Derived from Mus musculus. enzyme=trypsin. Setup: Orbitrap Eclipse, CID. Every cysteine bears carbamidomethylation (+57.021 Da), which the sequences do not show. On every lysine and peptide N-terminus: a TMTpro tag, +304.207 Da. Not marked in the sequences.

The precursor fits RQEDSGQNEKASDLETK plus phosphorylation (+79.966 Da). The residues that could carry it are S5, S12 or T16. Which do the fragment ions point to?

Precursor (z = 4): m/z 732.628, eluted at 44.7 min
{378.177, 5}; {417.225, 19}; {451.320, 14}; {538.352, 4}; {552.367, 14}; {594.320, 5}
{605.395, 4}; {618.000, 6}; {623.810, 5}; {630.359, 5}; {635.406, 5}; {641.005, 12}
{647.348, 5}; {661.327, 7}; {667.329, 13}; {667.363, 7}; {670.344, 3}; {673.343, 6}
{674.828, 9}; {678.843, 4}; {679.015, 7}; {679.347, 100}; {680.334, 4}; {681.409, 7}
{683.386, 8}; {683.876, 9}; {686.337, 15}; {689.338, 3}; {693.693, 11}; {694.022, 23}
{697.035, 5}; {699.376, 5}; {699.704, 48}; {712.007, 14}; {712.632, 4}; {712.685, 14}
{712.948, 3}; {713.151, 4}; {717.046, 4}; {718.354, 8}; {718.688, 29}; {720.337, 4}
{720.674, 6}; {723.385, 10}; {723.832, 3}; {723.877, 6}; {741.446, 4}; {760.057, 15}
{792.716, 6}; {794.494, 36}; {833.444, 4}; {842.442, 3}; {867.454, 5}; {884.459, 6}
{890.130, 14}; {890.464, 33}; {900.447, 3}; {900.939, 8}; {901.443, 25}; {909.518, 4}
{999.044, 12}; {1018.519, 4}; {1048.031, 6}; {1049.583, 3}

The site is S12, and the peptide is written RQEDSGQNEKAS(ph)DLETK. Fits S12, not T16: y2 at 552.367, b13+++ at 712.007 and y4 at 794.494. Putting the modification on S12 matches b10+++ at 594.320, b11+++ at 618.000 and b9++ at 674.828; putting it on S5 does not.

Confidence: 98%
Identified fragments: 417.225 [b4++] | 451.320 [y1] | 552.367 [y2] | 594.320 [b10+++] | 618.000 [b11+++] | 674.828 [b9++] | 681.409 [y3] | 712.007 [b13+++] | 741.446 [y8-H3PO4++] | 792.716 [b15+++] | 794.494 [y4] | 833.444 [b4] | 909.518 [y5] | 999.044 [y13-H3PO4++] | 1018.519 [b13-H3PO4++] | 1048.031 [y13++] | 1049.583 [y7-H3PO4]